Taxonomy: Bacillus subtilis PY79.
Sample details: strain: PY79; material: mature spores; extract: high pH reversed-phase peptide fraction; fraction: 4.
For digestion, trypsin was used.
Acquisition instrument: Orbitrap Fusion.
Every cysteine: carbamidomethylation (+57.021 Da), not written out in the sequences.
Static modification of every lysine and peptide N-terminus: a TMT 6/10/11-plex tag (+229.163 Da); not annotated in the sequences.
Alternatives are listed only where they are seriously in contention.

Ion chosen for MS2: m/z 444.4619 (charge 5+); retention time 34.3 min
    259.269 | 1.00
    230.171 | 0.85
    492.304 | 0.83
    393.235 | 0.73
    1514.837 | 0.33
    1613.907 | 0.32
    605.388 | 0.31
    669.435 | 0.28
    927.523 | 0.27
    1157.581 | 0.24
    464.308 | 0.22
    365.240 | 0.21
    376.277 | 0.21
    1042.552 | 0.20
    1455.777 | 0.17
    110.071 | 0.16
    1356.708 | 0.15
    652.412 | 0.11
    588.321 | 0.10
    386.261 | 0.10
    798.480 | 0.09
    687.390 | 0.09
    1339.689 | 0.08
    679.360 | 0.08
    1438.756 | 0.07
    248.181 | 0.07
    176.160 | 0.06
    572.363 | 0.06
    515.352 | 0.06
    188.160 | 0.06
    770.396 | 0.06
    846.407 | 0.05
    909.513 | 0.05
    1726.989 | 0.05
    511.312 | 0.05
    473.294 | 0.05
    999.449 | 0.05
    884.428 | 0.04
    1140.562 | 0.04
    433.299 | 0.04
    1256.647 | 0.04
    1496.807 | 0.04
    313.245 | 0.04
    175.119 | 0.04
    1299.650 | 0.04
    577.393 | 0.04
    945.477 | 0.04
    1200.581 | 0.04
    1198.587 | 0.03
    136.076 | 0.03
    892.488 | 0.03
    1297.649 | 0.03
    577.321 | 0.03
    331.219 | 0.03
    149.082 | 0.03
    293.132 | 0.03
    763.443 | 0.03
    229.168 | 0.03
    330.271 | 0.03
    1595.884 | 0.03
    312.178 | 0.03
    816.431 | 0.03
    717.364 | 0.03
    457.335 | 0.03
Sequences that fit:
* YVIVKDDEEHRK: firm
Modifications: only the fixed ones | Elemental formula: C91[13C]12H167N22[15N]3O28 | Theoretical neutral mass: 2217.2726 Da | Precursor error: +0.2 ppm | From protein: Sporulation-control protein spo0M (spo0M, P71088)
Annotation:
mz,ion
110.071,H immonium
136.076,Y immonium
230.171,whole tag
365.240,a1
376.277,y1
393.235,b1
457.335,internal VK
464.308,a2
473.294,internal KD
492.304,b2
515.352,y2-NH3
572.363,internal VKD
577.393,a3
588.321,internal KDD
605.388,b3
652.412,y3-NH3
669.435,y3
687.390,internal VKDD
717.364,internal KDDE
798.480,y4
909.513,y5-H2O
927.523,y5
1042.552,y6
1140.562,y7-NH3
1157.581,y7
1514.837,y8
1595.884,y9-H2O
1613.907,y9
1726.989,y10